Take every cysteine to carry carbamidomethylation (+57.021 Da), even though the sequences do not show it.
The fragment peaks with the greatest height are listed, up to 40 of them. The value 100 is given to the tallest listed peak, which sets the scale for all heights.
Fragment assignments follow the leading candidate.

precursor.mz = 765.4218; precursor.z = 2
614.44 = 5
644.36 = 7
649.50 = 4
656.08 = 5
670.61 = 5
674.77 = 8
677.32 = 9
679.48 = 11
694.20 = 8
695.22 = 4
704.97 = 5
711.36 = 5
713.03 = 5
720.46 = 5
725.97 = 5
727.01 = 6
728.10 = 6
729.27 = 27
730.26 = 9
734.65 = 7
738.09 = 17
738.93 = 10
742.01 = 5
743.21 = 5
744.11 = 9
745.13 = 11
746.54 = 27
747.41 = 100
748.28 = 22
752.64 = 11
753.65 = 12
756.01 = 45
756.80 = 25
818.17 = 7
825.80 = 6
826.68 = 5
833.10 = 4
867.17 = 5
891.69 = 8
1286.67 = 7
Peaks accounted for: b8 (747.41) | precursor-H2O++ (756.01) | b8-H2O (729.27) | b8 iso1 (748.28) | y13++ (679.48) | b8-H2O iso1 (730.26) | b13 (1286.67)
Possible peptides:
1. TALGSGLM[Oxidation]QLGLQPK | 50%
2. another sequence or form | 50%
Precursor neutral mass: 1528.829 Da

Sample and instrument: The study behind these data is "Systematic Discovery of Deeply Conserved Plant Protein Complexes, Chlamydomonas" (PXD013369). Species sampled: Chlamydomonas reinhardtii. Conditions of this sample: run type: fraction series; strain: UTEX 2337 (cell wall-less); material: whole cells; extract: nuclear extract (CelLytic PN kit); method: size exclusion fractionation (BioSep-SEC-s4000), Orbitrap Fusion; fraction: 14. Cleaved with trypsin. Fragment tolerance: 0.5 m/z.